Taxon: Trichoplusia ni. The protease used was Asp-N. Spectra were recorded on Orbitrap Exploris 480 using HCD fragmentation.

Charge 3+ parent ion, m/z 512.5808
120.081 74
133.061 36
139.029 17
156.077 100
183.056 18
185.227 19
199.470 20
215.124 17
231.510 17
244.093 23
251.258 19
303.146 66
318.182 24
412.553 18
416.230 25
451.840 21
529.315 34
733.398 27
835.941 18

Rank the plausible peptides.
DQC(cam)TGLQGFLIFH (0.99)

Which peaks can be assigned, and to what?
120.081 Imm-F, 156.077 y1, 244.093 b2, 303.146 y2, 318.182 int(GFL), 416.230 y3, 529.315 y4, 733.398 y6

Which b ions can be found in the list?
b2.